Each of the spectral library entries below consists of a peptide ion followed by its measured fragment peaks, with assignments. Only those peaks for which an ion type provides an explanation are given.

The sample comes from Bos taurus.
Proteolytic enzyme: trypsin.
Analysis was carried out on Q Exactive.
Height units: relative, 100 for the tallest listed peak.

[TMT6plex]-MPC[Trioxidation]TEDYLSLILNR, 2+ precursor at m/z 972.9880
(136.075,24) <immonium Y>
(175.119,17) <y1>
(230.170,70) <cleaved tag>
(272.136,7) <y2-NH3>
(289.162,8) <y2>
(333.216,41) <a1>
(361.211,100) <b1>
(402.246,18) <y3>
(458.264,9) <b2>
(515.330,11) <y4>
(715.448,17) <y6>
(828.530,10) <y7>
(991.590,15) <y8>
(1106.622,10) <y9>
(1235.667,24) <y10>
(1336.710,21) <y11>
Conf.: 90%